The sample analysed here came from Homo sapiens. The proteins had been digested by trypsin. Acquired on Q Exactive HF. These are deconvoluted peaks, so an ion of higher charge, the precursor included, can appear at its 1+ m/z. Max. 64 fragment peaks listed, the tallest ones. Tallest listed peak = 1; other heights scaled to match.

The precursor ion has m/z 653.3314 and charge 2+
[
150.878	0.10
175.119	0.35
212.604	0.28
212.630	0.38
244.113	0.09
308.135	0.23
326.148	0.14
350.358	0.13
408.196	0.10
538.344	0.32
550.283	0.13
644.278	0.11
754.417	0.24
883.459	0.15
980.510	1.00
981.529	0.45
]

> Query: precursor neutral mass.
Taking the proton mass 1.00728 off the m/z and then multiplying by 2 gives 1304.648 Da.

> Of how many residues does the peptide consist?
Number of residues: 11.

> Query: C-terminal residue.
Arginine (R)

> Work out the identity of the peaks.
y1 +R: 175.119
y4 +ILH: 538.344
y6 +TD: 754.417
y7 +E: 883.459
y8 +P: 980.510
b3 +TSH: 326.148
y9-H2O++: 550.283
b3-H2O: 308.135

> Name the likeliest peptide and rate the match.
TSHPETDILHR [99%]